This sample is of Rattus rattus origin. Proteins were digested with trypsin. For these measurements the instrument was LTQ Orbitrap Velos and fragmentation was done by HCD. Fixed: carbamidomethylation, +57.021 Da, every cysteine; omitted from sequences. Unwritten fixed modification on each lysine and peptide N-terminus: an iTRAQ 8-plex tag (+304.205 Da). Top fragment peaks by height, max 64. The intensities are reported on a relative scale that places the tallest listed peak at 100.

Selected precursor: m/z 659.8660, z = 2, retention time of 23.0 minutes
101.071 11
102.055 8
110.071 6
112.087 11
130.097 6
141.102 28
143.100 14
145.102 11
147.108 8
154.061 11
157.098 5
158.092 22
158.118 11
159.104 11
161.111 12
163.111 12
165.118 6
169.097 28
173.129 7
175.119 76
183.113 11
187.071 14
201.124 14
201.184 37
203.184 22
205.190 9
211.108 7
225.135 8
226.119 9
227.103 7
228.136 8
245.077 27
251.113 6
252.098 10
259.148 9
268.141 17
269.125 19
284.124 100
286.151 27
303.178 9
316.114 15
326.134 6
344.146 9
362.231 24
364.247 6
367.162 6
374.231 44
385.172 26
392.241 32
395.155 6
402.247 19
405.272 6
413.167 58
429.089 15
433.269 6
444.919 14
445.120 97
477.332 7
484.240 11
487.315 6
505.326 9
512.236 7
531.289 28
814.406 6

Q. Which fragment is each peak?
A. 175.119 = y1, 303.178 = y2, 402.247 = y3, 531.289 = y4, 814.406 = y7, 392.241 = b1, 505.326 = b2, 158.092 = y1-NH3, 286.151 = y2-NH3, 487.315 = b2-H2O, 364.247 = a1, 477.332 = a2, 284.124 = internal PAD, 316.114 = internal ADE, 326.134 = internal DEV-H2O, 344.146 = internal DEV, 413.167 = internal PADE, 512.236 = internal PADEV, 101.071 = immonium Q, 102.055 = immonium E, 112.087 = immonium R-NH3

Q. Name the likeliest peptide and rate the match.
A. SLPADEVQR - firm